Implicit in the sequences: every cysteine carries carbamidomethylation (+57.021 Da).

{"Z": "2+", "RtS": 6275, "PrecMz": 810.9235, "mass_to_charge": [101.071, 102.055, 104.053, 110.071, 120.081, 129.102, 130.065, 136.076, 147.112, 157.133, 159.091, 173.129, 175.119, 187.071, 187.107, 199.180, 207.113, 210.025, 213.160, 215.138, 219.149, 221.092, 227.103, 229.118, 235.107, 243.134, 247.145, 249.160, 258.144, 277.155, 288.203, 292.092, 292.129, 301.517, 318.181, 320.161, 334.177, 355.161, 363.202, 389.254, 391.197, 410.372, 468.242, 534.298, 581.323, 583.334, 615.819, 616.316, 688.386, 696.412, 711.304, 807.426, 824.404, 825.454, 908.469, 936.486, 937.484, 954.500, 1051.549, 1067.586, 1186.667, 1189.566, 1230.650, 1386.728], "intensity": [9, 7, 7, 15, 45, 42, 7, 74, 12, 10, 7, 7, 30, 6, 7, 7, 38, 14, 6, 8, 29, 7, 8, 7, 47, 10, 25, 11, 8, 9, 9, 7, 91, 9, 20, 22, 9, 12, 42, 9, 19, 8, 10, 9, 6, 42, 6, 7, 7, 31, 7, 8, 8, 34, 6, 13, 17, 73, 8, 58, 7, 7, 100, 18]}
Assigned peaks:
- 102.055: immonium E
- 110.071: immonium H
- 136.076: immonium Y
- 175.119: y1+
- 207.113: a2+
- 215.138: int TL
- 221.092: int YG
- 235.107: b2+
- 243.134: int LE
- 249.160: int YL-CO
- 277.155: int YL
- 288.203: y2+
- 292.129: b3+
- 320.161: int YGV
- 363.202: a4+
- 389.254: y3+
- 391.197: b4+
- 534.298: y9++
- 583.334: y5+
- 615.819: y10++
- 616.316: y10++ 13C
- 696.412: y6+
- 825.454: y7+
- 936.486: y8-H2O+
- 937.484: y8-NH3+
- 954.500: y8+
- 1067.586: y9+
- 1230.650: y10+
- 1386.728: y12+
Peptide: AYGVYLEELGHTLR
Conf.: very strong
Mods: none; Formula: C74H113N19O22; Monoisotopic mass: 1619.8308 Da; Precursor error: +1.0 ppm; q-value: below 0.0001; Measured neutral mass: 1619.832 Da

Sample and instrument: The origin of the sample is Dreissena rostriformis bugensis. Quagga mussels (Dreissena bugensis) were exposed for nine days to microplastic particles of polyamide, polyethylene terephthalate, polystyrene or polylactic acid, or to ground mussel shell as a natural particle control. Behaviour, antioxidant enzyme activity and the digestive gland proteome were compared between exposure groups. Experimental condition: material: digestive gland. Peptides were generated by digestion with trypsin. The peptides were measured on Q Exactive HF-X.